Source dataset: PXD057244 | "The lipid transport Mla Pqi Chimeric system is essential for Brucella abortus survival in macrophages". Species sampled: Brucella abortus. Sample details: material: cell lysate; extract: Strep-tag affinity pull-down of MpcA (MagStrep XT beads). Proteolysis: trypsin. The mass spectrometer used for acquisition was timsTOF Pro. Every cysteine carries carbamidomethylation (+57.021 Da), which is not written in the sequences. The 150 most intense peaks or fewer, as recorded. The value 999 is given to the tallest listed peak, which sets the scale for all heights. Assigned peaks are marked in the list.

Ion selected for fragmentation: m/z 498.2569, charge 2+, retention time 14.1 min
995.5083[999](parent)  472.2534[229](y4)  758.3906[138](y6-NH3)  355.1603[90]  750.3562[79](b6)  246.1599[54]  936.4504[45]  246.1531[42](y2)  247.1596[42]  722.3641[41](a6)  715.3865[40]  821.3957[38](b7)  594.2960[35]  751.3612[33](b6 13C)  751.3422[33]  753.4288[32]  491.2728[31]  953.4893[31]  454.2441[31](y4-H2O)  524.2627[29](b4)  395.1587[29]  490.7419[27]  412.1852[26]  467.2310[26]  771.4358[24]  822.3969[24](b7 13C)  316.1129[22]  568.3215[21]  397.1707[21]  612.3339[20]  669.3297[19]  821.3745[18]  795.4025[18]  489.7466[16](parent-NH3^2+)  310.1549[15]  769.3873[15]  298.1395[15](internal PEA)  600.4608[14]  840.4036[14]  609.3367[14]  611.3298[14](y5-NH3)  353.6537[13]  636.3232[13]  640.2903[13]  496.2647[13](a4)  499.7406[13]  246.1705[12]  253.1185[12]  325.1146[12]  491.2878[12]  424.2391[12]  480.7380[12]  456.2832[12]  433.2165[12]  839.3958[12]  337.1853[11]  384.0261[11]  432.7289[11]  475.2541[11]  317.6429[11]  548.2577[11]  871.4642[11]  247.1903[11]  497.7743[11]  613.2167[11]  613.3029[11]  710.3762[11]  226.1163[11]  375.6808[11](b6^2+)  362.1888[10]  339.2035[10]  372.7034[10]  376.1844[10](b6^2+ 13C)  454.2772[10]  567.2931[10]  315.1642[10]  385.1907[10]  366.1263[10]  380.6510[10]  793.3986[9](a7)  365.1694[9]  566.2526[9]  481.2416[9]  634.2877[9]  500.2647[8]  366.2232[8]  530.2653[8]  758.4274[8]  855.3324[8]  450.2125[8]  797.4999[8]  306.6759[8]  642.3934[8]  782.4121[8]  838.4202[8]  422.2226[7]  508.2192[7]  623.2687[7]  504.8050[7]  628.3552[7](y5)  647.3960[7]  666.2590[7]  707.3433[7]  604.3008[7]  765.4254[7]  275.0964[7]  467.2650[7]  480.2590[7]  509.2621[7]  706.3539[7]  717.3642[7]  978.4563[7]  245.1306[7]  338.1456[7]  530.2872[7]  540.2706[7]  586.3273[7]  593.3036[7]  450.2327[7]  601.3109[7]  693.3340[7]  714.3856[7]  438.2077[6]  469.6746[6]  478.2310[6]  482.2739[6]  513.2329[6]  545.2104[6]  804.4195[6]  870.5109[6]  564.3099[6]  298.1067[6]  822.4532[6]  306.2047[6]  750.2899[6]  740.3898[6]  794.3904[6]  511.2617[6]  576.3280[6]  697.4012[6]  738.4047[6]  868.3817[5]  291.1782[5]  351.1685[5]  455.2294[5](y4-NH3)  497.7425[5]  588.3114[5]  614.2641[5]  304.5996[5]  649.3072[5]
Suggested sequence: GYFRPEAR
Reliability: 75%
Competing matches: nothing close